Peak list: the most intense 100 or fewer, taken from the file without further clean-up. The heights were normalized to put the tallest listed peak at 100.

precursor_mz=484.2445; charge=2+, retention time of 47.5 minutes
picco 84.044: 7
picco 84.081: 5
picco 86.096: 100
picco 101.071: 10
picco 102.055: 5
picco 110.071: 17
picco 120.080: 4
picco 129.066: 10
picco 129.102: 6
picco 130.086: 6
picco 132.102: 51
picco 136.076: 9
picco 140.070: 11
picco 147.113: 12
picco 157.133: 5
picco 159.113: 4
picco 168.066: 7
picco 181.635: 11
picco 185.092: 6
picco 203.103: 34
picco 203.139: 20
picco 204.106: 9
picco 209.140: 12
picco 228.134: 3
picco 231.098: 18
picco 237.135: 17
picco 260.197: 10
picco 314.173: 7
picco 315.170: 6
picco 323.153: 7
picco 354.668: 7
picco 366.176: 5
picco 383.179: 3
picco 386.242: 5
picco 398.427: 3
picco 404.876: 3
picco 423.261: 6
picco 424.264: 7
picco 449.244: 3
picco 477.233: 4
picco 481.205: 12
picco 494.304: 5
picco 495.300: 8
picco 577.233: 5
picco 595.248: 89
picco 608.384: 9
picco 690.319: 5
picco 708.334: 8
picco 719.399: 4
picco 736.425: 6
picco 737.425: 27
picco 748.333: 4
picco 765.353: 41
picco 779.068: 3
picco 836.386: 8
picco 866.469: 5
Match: HVEDNLGAL
Match probability: 99%
PTMs: none; Formula: C41H66N12O15; Calculated monoisotopic mass: 966.4771 Da; Matched intensity: 61%; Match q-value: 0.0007; Cleavage: one end was not made by the enzyme; Order taken from the database: H1-V2
Identified fragments:
132.10 y1 +L
203.14 y2 +A
237.14 b2 +HV
366.18 b3 +E
481.21 b4 +D
595.25 b5 +N
708.33 b6 +L
354.67 b6^2
765.35 b7 +G
383.18 b7^2
836.39 b8 +A
577.23 b5-H2O
690.32 b6-H2O
748.33 b7-NH3
209.14 a2
101.07 internal-GA-CO
129.07 internal-GA
228.13 internal-NL
84.04 imm. E-H2O
86.10 imm. L/I
102.06 imm. E
110.07 imm. H

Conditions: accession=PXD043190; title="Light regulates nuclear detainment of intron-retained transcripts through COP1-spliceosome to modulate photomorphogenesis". In terms of species, the sample is from Arabidopsis thaliana. Sample conditions: genotype: DCS2 overexpression (YFP tag); treatment: immunoprecipitation bait DCS2 (YFP tag). The protease here was trypsin. Fragmentation: HCD; instrument: Orbitrap Fusion.